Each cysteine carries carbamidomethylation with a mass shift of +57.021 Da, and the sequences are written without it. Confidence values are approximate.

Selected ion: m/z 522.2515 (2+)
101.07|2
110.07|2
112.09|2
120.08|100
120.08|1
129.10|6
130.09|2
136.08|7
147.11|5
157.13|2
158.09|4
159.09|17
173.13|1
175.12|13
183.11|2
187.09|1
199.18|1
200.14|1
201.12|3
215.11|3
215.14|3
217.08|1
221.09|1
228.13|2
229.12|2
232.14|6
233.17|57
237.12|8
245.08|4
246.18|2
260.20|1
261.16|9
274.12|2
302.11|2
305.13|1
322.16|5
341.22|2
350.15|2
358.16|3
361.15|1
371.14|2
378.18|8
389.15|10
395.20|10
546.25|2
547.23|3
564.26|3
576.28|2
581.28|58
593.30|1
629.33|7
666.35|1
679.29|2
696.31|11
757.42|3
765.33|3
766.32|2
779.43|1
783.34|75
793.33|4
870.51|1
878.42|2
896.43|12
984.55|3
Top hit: FLSDWYGR
Estimated probability: 0.99
Monoisotopic mass: 1042.4872 Da
Error: +1.2 ppm
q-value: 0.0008
Organism: Fusobacterium nucleatum
Precursor neutral mass: 1042.488 Da
Residues the ladder does not order: none
Fragment ions:
120.08 immonium F
783.34 y(6)
581.28 y(4)
233.17 a(2)
159.09 immonium W
175.12 y(1)
896.43 y(7)
696.31 y(5)
389.15 SDW internal
395.20 y(3)
261.16 b(2)
378.18 y(3)-NH3
136.08 immonium Y
232.14 y(2)
322.16 WY-CO internal
158.09 y(1)-NH3
201.12 LS internal
564.26 y(4)-NH3
215.11 y(2)-NH3
765.33 y(6)-H2O
350.15 WY internal
302.11 DW internal
766.32 y(6)-NH3
371.14 SDW-H2O internal
878.42 y(7)-H2O
112.09 immonium R-NH3
183.11 LS-H2O internal
274.12 DW-CO internal
679.29 y(5)-NH3
173.13 LS-CO internal
221.09 YG internal

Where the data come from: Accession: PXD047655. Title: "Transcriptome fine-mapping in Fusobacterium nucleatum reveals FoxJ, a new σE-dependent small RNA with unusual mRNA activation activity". Organism of origin: Fusobacterium nucleatum subsp. nucleatum ATCC 23726. Conditions of this sample: strain: ATCC 23726; material: cells; genome: NZ_CP028109.1. Digestion: trypsin. Acquisition details: instrument Orbitrap Fusion, fragmentation HCD.